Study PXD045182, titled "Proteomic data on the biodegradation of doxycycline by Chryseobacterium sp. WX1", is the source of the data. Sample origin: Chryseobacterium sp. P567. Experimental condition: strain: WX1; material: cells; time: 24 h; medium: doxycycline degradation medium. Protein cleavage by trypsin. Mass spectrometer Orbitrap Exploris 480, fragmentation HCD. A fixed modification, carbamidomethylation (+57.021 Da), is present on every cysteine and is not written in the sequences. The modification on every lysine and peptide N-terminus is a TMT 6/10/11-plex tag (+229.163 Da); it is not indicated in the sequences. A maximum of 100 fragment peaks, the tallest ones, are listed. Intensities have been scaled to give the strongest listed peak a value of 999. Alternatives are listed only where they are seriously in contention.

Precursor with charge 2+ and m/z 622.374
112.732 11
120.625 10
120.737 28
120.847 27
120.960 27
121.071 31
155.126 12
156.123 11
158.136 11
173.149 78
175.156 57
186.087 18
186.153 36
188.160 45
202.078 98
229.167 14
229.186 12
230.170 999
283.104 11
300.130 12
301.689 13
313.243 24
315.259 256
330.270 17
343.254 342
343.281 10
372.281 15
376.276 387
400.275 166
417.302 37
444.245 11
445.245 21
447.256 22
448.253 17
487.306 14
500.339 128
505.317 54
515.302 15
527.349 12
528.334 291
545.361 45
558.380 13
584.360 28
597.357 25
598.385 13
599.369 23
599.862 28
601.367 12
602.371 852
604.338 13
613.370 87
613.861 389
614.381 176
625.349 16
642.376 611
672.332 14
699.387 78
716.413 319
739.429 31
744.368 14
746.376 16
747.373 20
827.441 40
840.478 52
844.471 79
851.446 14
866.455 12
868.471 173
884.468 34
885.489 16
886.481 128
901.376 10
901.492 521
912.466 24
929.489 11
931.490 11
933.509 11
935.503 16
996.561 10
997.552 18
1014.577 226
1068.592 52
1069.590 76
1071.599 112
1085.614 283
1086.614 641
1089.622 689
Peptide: LGQNPEK
Match confidence: 0.99
Chemical formula: C49[13C]8H96N12[15N]2O16 | Share of listed intensity explained: 65% | Bonds covered: 6 of 6 | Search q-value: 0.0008 | Precursor neutral mass: 1242.733 Da | Order taken from the database: none
Peak assignments:
186.087: internal GQ
230.170: tag ion
300.130: internal GQN
315.259: a_1
343.254: b_1
372.281: a_2
376.276: y_1
400.275: b_2
487.306: y_2-H2O
500.339: a_3
505.317: y_2
528.334: b_3
584.360: y_3-H2O
602.371: y_3
613.370: parent-H2O²⁺
613.861: parent-NH3²⁺
614.381: a_4
625.349: b_4-NH3
642.376: b_4
699.387: y_4-NH3
716.413: y_4
739.429: b_5
827.441: y_5-NH3
840.478: a_6
844.471: y_5
851.446: b_6-NH3
868.471: b_6
884.468: y_6-NH3
901.492: y_6